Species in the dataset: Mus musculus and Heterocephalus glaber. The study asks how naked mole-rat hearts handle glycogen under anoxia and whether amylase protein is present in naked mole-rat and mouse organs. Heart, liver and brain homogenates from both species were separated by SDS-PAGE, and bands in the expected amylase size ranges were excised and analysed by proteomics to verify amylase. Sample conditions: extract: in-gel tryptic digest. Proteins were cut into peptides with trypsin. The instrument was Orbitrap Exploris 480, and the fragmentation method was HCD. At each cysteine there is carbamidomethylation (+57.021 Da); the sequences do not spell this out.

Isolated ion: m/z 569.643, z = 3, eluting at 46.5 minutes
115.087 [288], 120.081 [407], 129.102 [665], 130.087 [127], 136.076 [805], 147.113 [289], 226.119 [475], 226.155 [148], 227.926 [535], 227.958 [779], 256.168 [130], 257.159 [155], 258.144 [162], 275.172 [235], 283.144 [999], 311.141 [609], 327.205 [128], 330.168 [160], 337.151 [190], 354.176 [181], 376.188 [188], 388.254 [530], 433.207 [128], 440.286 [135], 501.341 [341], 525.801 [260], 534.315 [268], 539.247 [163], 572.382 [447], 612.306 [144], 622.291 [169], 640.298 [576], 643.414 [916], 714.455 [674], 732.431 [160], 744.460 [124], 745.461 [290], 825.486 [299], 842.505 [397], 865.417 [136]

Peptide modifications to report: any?
None to report.

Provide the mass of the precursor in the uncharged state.
First m/z − 1.00728, then × 3: 1705.907 Da.

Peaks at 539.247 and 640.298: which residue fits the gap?
For a gap of 101.051, the match is threonine (T), with residue mass 101.048.

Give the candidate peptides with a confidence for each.
1) YFLDTPQQAAAILQK	99%

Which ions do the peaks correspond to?
immonium F	120.08
y1-H2O	129.10
y1-NH3	130.09
immonium Y	136.08
y1	147.11
int. PQ	226.12
int. AAI	256.17
y2-H2O	257.16
y2-NH3	258.14
y2	275.17
a2	283.14
b2	311.14
int. AAAI	327.21
int. LDT	330.17
int. PQQ	354.18
int. FLD	376.19
y3	388.25
y4	501.34
y10-NH3++	525.80
y10++	534.32
b4	539.25
y5	572.38
a5	612.31
b5-H2O	622.29
b5	640.30
y6	643.41
y7	714.46
y8-NH3	825.49
y8	842.51
b7	865.42

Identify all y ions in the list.
y1, y2, y3, y4, y5, y6, y7, y8 and y10.

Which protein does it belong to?
Hydroxypyruvate isomerase isoform X1 (Hyi, A0AAX6QBC1, Heterocephalus glaber), residues 294 to 308; it is shared, with other genes numbering 1.

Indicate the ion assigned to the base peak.
m/z 283.144 is a2: the first 2 residues (YF), charge 1+, minus CO.